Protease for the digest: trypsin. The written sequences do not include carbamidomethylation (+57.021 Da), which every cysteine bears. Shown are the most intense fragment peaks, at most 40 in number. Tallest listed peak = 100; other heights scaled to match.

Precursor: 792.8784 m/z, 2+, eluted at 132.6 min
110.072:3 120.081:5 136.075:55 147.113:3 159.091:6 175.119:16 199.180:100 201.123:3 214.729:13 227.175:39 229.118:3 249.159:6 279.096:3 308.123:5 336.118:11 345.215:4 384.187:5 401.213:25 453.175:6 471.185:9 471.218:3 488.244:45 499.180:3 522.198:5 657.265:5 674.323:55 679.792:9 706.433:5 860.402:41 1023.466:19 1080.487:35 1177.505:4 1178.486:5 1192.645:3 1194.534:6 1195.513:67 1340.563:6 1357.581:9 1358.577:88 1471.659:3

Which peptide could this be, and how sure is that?
LIYN(+0.98)GYWWSPER (prob. 0.99)

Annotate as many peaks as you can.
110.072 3 n/a
120.081 5 n/a
136.075 55 Y immonium
147.113 3 n/a
159.091 6 W immonium
175.119 16 y1
199.180 100 a2
201.123 3 n/a
214.729 13 n/a
227.175 39 b2
229.118 3 n/a
249.159 6 n/a
279.096 3 int(YN(+0.98))
308.123 5 n/a
336.118 11 int(YN(+0.98)G)
345.215 4 n/a
384.187 5 y3-NH3
401.213 25 y3
453.175 6 n/a
471.185 9 n/a
471.218 3 y4-NH3
488.244 45 y4
499.180 3 int(YN(+0.98)GY)
522.198 5 int(N(+0.98)GYW)
657.265 5 n/a
674.323 55 y5
679.792 9 y10++
706.433 5 n/a
860.402 41 y6
1023.466 19 y7
1080.487 35 y8
1177.505 4 y9-H2O
1178.486 5 y9-NH3
1192.645 3 n/a
1194.534 6 n/a
1195.513 67 y9
1340.563 6 y10-H2O
1357.581 9 n/a
1358.577 88 y10
1471.659 3 y11

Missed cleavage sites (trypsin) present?
No missed cleavages.

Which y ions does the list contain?
y1, y3, y4, y5, y6, y7, y8, y9, y10 and y11.

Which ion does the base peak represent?
That peak, m/z 199.180, is a2: the first 2 residues (LI), charge 1+, minus CO.